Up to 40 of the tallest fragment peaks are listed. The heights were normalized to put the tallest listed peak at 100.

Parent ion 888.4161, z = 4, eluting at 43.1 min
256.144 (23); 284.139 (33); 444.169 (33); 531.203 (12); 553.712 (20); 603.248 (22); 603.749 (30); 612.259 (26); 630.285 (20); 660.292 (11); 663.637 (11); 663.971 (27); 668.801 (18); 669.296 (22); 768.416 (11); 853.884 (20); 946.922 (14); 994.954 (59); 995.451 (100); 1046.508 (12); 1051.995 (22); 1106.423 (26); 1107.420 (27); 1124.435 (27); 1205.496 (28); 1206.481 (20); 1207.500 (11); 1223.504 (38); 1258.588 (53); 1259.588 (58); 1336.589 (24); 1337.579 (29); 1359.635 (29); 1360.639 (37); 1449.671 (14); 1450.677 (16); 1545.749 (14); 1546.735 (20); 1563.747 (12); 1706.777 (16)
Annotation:
* 768.416 = y(6)
* 1046.508 = y(8) +YD
* 1258.588 = y(10) +PD
* 1359.635 = y(11) +T
* 1545.749 = y(13) +SV
* 994.954 = y(16)++ +PWC[Carbamidomethyl]
* 663.637 = y(16)+++
* 1124.435 = b(10)
* 1223.504 = b(11) +V
* 612.259 = b(11)++
* 1336.589 = b(12) +L
* 668.801 = b(12)++
* 1449.671 = b(13) +L
* 1106.423 = b(10)-H2O
* 553.712 = b(10)-H2O++
* 1205.496 = b(11)-H2O
* 603.248 = b(11)-H2O++
* 256.144 = PW-CO internal
* 284.139 = PW internal
* 444.169 = PWC[Carbamidomethyl] internal
* 531.203 = PWC[Carbamidomethyl]S internal
* 603.749 = b(11)-H2O++ iso1
* 995.451 = y(16)++ iso1
* 1107.420 = b(10)-H2O iso1
* 1259.588 = y(10) iso1
* 1360.639 = y(11) iso1
* 1450.677 = b(13) iso1
Likeliest peptide: TYHTC[Carbamidomethyl]TTDGSVLLIPWC[Carbamidomethyl]SVTPDYDLH[Carbamidomethyl]GAWK
Chance of being right: 30%
Runners-up: TYHTC[Carbamidomethyl]TTDGSVLLIPWC[Carbamidomethyl]SVTPDYDLHGAWK[Carbamidomethyl] (5%)

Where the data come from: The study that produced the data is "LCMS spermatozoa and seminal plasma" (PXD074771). The sample was sourced from Equus caballus. Sample details: material: spermatozoa (semen pellet). Proteins were subjected to digestion with trypsin. MS/MS on Q Exactive HF, fragmentation by HCD.